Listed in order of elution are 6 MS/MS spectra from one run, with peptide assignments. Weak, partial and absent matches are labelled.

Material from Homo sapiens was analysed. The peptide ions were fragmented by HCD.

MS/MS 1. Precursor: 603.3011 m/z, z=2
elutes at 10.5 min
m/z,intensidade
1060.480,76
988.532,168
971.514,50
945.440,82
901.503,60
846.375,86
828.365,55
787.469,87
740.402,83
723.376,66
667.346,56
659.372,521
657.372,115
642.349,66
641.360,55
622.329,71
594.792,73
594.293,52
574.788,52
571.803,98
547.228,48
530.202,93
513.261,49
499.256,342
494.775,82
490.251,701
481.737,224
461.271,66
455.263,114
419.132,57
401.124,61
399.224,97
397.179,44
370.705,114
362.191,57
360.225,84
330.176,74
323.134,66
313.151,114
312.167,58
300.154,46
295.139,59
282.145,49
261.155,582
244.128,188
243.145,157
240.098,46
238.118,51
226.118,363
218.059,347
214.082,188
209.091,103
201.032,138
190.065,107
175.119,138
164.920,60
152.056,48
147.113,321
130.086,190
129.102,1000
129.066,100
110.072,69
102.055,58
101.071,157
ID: GC[Carbamidomethyl]SNKPTTVNK
Conf.: 0.99
Mass error: +0.5 ppm
Bonds covered: 9 of 10
Taxon: Homo sapiens
Precursor neutral mass: 1204.588 Da
Marked peaks: 129.102 -> y1-H2O, 130.086 -> y1-NH3, 147.113 -> y1, 190.065 -> a2, 218.059 -> b2, 243.145 -> y2-H2O, 244.128 -> y2-NH3, 261.155 -> y2, 282.145 -> internal PTT-H2O, 300.154 -> internal PTT, 312.167 -> internal SNK-H2O, 330.176 -> internal SNK, 360.225 -> y3, 399.224 -> internal PTTV, 401.124 -> b4-H2O, 419.132 -> b4, 461.271 -> y4, 494.775 -> y9++, 513.261 -> internal PTTVN, 530.202 -> b5-NH3, 547.228 -> b5, 574.788 -> y10++, 594.293 -> prec-H2O++, 594.792 -> prec-NH3++, 641.360 -> y6-H2O, 642.349 -> y6-NH3, 659.372 -> y6, 787.469 -> y7, 828.365 -> b8-H2O, 846.375 -> b8, 901.503 -> y8, 945.440 -> b9, 971.514 -> y9-NH3, 988.532 -> y9

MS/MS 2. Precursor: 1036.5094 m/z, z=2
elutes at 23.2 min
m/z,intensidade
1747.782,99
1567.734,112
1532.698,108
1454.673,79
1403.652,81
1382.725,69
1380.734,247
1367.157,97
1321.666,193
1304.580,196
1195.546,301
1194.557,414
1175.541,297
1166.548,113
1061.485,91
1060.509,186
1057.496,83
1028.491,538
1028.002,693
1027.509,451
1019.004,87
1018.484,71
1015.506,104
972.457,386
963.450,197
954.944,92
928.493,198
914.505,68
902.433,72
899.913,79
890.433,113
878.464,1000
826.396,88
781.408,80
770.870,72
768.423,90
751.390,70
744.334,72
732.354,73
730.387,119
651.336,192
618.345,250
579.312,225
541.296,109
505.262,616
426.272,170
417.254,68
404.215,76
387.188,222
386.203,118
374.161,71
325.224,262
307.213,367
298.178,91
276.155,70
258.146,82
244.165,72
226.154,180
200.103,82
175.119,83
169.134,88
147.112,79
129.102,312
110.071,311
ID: KPVTN[Deamidated]QVEC[Carbamidomethyl]HPYLTQEK
Conf.: 0.60
Lower-ranked matches: KPVTNQ[Deamidated]VEC[Carbamidomethyl]HPYLTQEK - 0.35
These differ only in where the modification sits.
Precursor neutral mass: 2071.004 Da
Marked peaks for the leading candidate: 110.071 -> immonium H, 129.102 -> y1-H2O, 147.112 -> y1, 226.154 -> b2, 258.146 -> y2-H2O, 276.155 -> y2, 307.213 -> b3-H2O, 325.224 -> b3, 386.203 -> y3-H2O, 387.188 -> y3-NH3, 404.215 -> y3, 426.272 -> b4, 505.262 -> y4, 541.296 -> b5, 618.345 -> y5, 651.336 -> b6-H2O, 732.354 -> internal PYLTQE, 751.390 -> b7-NH3, 768.423 -> b7, 781.408 -> y6, 826.396 -> b14-NH3++, 878.464 -> y7, 890.433 -> b15-NH3++, 954.944 -> b16-NH3++, 963.450 -> b16++, 972.457 -> y16++, 1015.506 -> y8, 1027.509 -> prec-H2O++, 1028.002 -> prec-NH3++, 1057.496 -> b9, 1175.541 -> y9, 1194.557 -> b10, 1304.580 -> y10, 1403.652 -> y11, 1454.673 -> b12, 1567.734 -> b13, 1747.782 -> y14

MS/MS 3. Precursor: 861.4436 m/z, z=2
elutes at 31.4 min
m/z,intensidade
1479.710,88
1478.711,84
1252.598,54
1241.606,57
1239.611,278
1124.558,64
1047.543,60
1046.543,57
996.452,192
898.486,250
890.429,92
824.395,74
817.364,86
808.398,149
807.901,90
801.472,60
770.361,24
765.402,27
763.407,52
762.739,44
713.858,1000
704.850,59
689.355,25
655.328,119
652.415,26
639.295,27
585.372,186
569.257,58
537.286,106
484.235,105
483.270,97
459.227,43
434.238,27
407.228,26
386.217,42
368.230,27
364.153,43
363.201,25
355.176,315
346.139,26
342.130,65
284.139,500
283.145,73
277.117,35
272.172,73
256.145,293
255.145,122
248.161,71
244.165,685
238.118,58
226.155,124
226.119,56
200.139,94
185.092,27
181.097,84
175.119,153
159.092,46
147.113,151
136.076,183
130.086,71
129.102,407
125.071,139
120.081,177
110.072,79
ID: PWAKPEDPSLLEDPK
Conf.: 0.90
Mass error: +3.2 ppm
Bonds covered: 6 of 14
Precursor neutral mass: 1720.873 Da
Marked peaks: 129.102 -> y1-H2O, 130.086 -> y1-NH3, 147.113 -> y1, 159.092 -> immonium W, 226.155 -> y2-H2O, 244.165 -> y2, 256.145 -> a2, 284.139 -> b2, 342.130 -> internal PED, 355.176 -> b3, 386.217 -> internal WAK, 483.270 -> b4, 639.295 -> internal PEDPSL, 655.328 -> internal PSLLED, 824.395 -> b7, 898.486 -> y8, 1239.611 -> y11, 1478.711 -> b13, 1479.710 -> b13 M+1

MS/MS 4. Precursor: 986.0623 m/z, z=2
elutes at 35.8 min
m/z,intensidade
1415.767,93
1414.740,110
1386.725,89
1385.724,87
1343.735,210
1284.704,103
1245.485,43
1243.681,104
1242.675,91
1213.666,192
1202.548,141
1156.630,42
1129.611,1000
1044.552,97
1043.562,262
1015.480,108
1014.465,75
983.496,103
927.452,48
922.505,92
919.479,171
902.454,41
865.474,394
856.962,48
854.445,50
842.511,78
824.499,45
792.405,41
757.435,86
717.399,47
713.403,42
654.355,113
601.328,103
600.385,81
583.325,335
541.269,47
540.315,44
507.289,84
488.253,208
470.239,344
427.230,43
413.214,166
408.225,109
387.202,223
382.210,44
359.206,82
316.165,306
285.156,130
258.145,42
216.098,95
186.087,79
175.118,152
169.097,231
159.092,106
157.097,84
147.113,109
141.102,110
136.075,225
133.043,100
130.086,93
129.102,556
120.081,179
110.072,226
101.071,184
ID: KLPAFATIPIHQLQHEK
Conf.: 0.99
Mass error: -0.1 ppm
Bonds covered: 9 of 16
Taxon: Homo sapiens
Precursor neutral mass: 1970.110 Da
Marked peaks: 101.071 -> immonium Q, 110.072 -> immonium H, 120.081 -> immonium F, 129.102 -> y1-H2O, 130.086 -> y1-NH3, 147.113 -> y1, 258.145 -> y2-H2O, 316.165 -> internal PAF, 387.202 -> internal PAFA, 413.214 -> y3, 488.253 -> internal PAFAT, 540.315 -> b5-NH3, 541.269 -> y4, 654.355 -> y5, 717.399 -> internal PIHQLQ, 824.499 -> b8-H2O, 842.511 -> b8, 856.962 -> y15-NH3++, 865.474 -> y15++, 902.454 -> y7-NH3, 919.479 -> y7, 1129.611 -> y9, 1242.675 -> y10, 1243.681 -> y10 M+1, 1343.735 -> y11

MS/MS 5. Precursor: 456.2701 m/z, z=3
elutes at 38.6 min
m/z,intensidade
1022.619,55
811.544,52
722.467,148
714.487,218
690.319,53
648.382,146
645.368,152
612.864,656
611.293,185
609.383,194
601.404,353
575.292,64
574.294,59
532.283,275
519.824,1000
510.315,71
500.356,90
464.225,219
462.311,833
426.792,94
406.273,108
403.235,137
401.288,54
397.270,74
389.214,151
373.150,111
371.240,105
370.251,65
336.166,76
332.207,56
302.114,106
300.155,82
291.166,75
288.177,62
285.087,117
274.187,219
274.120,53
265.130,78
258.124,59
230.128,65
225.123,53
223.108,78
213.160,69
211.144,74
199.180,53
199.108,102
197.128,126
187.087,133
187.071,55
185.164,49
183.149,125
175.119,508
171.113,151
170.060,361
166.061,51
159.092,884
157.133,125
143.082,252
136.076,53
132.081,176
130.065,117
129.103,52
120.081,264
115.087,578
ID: AAWDALIVRPVR
Conf.: 0.99
Mass error: +0.3 ppm
Bonds covered: 9 of 11
Taxon: Homo sapiens
Precursor neutral mass: 1365.788 Da
Marked peaks: 115.087 -> a2, 143.082 -> b2, 159.092 -> immonium W, 175.119 -> y1, 185.164 -> internal IV-CO, 187.071 -> internal DA, 197.128 -> internal PV, 213.160 -> internal IV, 230.128 -> internal AW-CO, 258.124 -> internal AW, 274.120 -> internal WD-CO, 274.187 -> y2, 300.155 -> internal DAL, 302.114 -> internal WD, 370.251 -> y6++, 371.240 -> y3, 373.150 -> internal AWD, 426.792 -> y7++, 462.311 -> y8++, 510.315 -> y4-NH3, 519.824 -> y9++, 609.383 -> y5-NH3, 612.864 -> y10++, 648.382 -> y11++, 722.467 -> y6-NH3

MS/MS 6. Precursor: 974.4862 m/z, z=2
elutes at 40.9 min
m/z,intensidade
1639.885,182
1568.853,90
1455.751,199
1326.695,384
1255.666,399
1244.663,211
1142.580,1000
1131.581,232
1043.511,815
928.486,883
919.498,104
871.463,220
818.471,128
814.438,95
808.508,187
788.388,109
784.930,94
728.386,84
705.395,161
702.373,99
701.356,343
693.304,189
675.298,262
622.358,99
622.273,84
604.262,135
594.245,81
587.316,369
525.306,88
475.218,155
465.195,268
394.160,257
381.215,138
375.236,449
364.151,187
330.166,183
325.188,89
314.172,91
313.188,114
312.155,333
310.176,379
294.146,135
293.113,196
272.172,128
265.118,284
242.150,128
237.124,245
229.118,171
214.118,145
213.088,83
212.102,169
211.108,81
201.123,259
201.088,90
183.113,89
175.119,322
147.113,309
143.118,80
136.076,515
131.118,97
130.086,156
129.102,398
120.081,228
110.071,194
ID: EVTYEAIVDGGINPDSLR
Conf.: 0.99
Mass error: -0.4 ppm
Bonds covered: 14 of 17
Taxon: Homo sapiens
Precursor neutral mass: 1946.958 Da
Marked peaks: 136.076 -> immonium Y, 175.119 -> y1, 201.088 -> internal EA, 201.123 -> a2, 211.108 -> b2-H2O, 212.102 -> internal NP, 213.088 -> internal PD, 229.118 -> b2, 237.124 -> internal TY-CO, 265.118 -> internal TY, 293.113 -> internal YE, 312.155 -> b3-H2O, 314.172 -> internal EAI, 325.188 -> internal INP, 330.166 -> b3, 364.151 -> internal YEA, 375.236 -> y3, 394.160 -> internal TYE, 465.195 -> internal TYEA, 475.218 -> b4-H2O, 587.316 -> y5, 604.262 -> b5-H2O, 622.273 -> b5, 675.298 -> b6-H2O, 693.304 -> b6, 701.356 -> y6, 788.388 -> b7-H2O, 814.438 -> y7, 871.463 -> y8, 928.486 -> y9, 1043.511 -> y10, 1142.580 -> y11, 1255.666 -> y12, 1326.695 -> y13, 1455.751 -> y14